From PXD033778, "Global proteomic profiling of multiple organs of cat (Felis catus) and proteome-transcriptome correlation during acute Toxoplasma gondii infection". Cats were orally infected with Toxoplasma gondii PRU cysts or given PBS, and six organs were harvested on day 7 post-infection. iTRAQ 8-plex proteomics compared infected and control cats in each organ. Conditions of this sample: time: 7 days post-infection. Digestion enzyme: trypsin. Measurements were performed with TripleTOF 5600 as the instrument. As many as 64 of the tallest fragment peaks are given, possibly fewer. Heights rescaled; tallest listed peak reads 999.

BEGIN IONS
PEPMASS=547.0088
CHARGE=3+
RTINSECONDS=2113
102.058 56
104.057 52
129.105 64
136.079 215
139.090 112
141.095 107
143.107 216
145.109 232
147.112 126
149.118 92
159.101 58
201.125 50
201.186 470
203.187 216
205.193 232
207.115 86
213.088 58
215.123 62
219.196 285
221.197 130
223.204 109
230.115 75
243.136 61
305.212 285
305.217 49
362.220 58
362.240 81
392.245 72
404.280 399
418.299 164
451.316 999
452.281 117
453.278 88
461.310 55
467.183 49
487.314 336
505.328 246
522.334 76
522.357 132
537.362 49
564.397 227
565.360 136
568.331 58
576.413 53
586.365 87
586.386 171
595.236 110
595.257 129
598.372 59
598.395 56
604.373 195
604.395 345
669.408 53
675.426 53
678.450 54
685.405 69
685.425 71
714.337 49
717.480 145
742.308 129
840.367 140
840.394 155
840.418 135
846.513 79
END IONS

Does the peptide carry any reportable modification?
Yes. To be listed: an iTRAQ 8-plex tag on the N-terminus and an iTRAQ 8-plex tag on K9.

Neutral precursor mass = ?
Taking the proton mass 1.00728 off the m/z and then multiplying by 3 gives 1638.005 Da.

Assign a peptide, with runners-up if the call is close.
[+304.2054]-VTVLETQLK[+304.2054]
Chance of being right: 0.99
Also possible: none found

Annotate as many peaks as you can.
- 451.316: y1
- 404.280: b1
- 604.395: b3
- 487.314: b2-H2O
- 305.212: cleaved tag
- 505.328: b2
- 564.397: y2
- 586.386: b3-H2O
- 717.480: b4
- 846.513: b5
- 675.426: y3-NH3

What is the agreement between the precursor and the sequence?
The mass error is -8.0 ppm, as the calculated m/z is 547.0132.

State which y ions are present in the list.
y1 and y2.